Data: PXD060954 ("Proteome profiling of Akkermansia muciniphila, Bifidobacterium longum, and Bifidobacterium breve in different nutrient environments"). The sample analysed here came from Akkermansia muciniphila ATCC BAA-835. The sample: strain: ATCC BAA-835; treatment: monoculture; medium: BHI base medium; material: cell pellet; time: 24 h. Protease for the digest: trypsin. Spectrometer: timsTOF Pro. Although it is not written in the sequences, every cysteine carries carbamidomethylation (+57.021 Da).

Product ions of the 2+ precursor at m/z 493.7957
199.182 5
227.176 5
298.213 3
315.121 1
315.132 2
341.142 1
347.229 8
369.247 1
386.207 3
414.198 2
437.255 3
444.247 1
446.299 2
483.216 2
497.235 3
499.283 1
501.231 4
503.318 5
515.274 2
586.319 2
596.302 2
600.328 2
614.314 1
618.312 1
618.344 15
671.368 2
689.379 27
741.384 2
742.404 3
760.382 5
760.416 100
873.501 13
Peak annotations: 199.182 = a2, 227.176 = b2, 298.213 = b3, 315.132 = internal AADG, 347.229 = y3, 369.247 = b4, 437.255 = y9 2+, 446.299 = y4, 503.318 = y5, 600.328 = y6-H2O, 618.344 = y6, 671.368 = y7-H2O, 689.379 = y7, 742.404 = y8-H2O, 760.416 = y8, 873.501 = y9
Likeliest peptide: LLAADGVSLK [99%]
Calculated monoisotopic mass: 985.5808 Da
Mass error: -4.0 ppm
Backbone bonds with an ion: 7 of 9
Protein match: Catalase (Amuc_2070, B2UPA8)
Taxon: Akkermansia muciniphila
Observed mass: 985.577 Da
Residues the ladder does not order: S8-K10